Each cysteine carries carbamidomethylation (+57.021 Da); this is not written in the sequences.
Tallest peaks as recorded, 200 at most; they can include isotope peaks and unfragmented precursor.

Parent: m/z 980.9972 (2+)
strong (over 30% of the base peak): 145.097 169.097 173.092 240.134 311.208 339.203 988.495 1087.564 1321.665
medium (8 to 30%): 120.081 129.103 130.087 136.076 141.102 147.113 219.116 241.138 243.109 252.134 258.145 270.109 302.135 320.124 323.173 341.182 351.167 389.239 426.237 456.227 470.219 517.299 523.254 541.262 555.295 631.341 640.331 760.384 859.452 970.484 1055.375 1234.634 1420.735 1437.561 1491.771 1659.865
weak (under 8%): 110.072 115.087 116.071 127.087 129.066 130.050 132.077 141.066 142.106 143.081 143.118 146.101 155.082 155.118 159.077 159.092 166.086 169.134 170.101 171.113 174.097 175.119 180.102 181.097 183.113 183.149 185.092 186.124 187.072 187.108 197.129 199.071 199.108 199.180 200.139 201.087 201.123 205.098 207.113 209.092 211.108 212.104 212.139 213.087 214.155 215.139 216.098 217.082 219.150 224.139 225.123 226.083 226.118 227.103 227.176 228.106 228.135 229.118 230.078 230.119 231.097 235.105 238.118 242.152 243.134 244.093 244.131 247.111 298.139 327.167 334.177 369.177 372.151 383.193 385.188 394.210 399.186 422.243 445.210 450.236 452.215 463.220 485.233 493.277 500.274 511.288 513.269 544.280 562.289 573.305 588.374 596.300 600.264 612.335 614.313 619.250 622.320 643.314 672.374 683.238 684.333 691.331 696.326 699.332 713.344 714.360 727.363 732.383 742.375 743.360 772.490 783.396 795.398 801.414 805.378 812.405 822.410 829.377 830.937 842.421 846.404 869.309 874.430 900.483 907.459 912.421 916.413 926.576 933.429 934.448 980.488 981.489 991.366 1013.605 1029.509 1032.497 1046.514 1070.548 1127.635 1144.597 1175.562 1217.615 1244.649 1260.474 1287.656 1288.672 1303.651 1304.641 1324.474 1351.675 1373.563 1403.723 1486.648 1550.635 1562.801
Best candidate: TAEPAAVSFVEVENQLEK [confident, 99%]
Formula: C86H137N21O31 | Intensity explained: 68% | Measured neutral mass: 1959.980 Da
Annotation: int PAA at 240.134, y11 at 1321.665, b2 at 173.092, int PA at 169.097, int PAAV at 339.203, a2 at 145.097, y8 at 988.495, y9 at 1087.564, y5 at 631.341, y6 at 760.384, y10 at 1234.634, y12 at 1420.735, y7 at 859.452, int PA-CO at 141.102, b6 at 541.262, b3 at 302.135, y1 at 147.113, y13 at 1491.771, y2-H2O at 258.145, F immonium at 120.081, b6-H2O at 523.254, y15 at 1659.865, int PAA iso1 at 241.138, y3 at 389.239, y4 at 517.299, int NQ at 243.109, int PAAVS at 426.237, y8-H2O at 970.484, b7 at 640.331, y1-H2O at 129.103, y1-NH3 at 130.087, int SFVE at 463.220, int EP at 227.103, int AE at 201.087, int AEP at 298.139, int VE at 229.118, y5-NH3 at 614.313, y4-NH3 at 500.274, int VSF at 334.177, int AEPA at 369.177, int ENQL at 485.233, y11-NH3 at 1304.641, int AA-CO at 115.087, b5-H2O at 452.215, y14 at 1562.801, y6-NH3 at 743.360, int ENQ at 372.151, int EN at 244.093, b2-H2O at 155.082, int PAAVSF at 573.305, b4 at 399.186, int EP-CO at 199.108, b7-H2O at 622.320, int EN-H2O at 226.083, b2 iso1 at 174.097, a6 at 513.269, y7-NH3 at 842.421, y6-H2O at 742.375, int VE-CO at 201.123, y9^2 at 544.280, int QL at 242.152, int PA iso1 at 170.101, int AV at 171.113, int EN-CO at 216.098, int AV-CO at 143.118, int LE-CO at 215.139, int EP-H2O at 209.092, y10-NH3 at 1217.615, int QL-CO at 214.155, y11-H2O at 1303.651, int LE at 243.134, a7 at 612.335, b8 at 727.363, int VS at 187.108, a2 iso1 at 146.101, int VE-H2O at 211.108, int AA at 143.081, int PA-CO iso1 at 142.106, int LE-H2O at 225.123, b9 at 874.430, int VE iso1 at 230.119, int EP iso1 at 228.106

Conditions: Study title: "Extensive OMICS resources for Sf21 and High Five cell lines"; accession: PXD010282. Species listed for the study: Spodoptera frugiperda and Trichoplusia ni. Sample details: strain: Sf21; material: cells; extract: tryptic peptides, high pH reversed-phase prefractionated; method: MaxQuant Andromeda peak list, HCD FTMS. Proteins were proteolysed with trypsin. Fragments with a clear isotope pattern were recalculated as singly charged ions.